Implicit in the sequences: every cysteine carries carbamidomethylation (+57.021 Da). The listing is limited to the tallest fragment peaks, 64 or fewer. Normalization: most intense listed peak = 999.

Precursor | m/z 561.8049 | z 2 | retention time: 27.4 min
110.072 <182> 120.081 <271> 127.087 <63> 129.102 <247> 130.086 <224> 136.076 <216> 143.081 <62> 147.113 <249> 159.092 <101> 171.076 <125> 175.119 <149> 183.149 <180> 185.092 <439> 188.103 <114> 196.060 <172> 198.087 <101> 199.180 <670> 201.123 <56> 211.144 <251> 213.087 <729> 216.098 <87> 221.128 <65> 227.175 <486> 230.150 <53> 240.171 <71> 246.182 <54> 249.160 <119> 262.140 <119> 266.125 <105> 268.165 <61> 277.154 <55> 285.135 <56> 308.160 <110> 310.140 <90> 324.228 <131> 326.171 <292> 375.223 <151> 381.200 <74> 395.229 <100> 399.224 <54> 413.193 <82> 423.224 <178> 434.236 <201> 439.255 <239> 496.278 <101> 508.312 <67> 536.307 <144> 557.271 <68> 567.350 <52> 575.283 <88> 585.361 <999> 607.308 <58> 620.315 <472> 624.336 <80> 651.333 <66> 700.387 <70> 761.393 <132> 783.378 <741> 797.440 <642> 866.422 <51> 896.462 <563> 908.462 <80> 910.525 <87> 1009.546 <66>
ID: DPLPDPLLDK [firm]
Elemental formula: C51H83N11O17 | Calculated monoisotopic mass: 1121.5968 Da | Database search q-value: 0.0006 | Neutral mass: 1121.595 Da | Order not fixed by the main ion series: D1-P2, P6-L7
Peak identities: y1-H2O = 129.102 | y1-NH3 = 130.086 | y1 = 147.113 | a2 = 185.092 | b2 = 213.087 | y2 = 262.140 | b3-H2O = 308.160 | internal-PDP = 310.140 | internal-PLL = 324.228 | b3 = 326.171 | y3 = 375.223 | a4 = 395.229 | y7^2 = 399.224 | b4 = 423.224 | internal-DPLL = 439.255 | internal-PDPLL = 536.307 | y5-H2O = 567.350 | y5 = 585.361 | internal-PDPLLD = 651.333 | y6 = 700.387 | y7 = 797.440 | y8 = 910.525
Probably mixed in: LLIYWASTR (2+, m/z 561.82): y1 = 175.119 | b2 = 227.175 | y4 = 434.236 | y5 = 620.315 | y6 = 783.378 | y7 = 896.462 | y8 = 1009.546

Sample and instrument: organism=Homo sapiens. Recorded for this sample: material: sputum. Proteolysis: trypsin. Measurements were performed with Q Exactive HF as the instrument.